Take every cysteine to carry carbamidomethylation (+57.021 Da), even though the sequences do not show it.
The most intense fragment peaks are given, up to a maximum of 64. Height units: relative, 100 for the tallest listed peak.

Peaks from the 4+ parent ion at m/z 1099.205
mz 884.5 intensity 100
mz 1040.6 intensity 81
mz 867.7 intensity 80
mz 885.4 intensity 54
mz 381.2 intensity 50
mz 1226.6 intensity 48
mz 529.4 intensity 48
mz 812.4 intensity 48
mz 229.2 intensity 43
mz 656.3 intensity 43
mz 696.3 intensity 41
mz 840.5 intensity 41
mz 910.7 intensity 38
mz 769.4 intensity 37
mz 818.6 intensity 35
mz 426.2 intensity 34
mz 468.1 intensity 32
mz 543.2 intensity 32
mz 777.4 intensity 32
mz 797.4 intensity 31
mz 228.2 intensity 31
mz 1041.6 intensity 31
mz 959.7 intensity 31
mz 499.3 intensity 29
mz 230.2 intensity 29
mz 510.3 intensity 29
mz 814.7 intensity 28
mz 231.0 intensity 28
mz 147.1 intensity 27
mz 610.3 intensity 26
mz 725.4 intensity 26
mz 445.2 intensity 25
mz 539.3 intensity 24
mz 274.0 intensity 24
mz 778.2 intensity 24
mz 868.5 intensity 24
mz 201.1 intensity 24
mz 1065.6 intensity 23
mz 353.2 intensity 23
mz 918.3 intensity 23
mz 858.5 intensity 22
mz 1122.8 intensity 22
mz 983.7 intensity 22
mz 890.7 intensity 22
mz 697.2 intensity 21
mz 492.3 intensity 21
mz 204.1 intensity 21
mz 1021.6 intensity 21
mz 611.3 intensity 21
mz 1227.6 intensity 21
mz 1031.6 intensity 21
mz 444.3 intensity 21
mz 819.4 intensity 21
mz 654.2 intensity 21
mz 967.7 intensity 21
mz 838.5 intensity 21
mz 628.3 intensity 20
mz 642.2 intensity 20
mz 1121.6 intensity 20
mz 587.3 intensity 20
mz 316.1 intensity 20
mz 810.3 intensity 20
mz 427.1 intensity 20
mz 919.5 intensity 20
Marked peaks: none made
Sequence: not identified
Neutral mass: 4392.791 Da

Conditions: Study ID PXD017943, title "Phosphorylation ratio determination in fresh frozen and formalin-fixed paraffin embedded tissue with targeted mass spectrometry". Sample: Homo sapiens. Sample conditions: material: fresh frozen brain tissue; clinical group: normal brain. Tandem mass spectra were obtained on Orbitrap Fusion Lumos. Fragment m/z values are accurate only to about 0.5.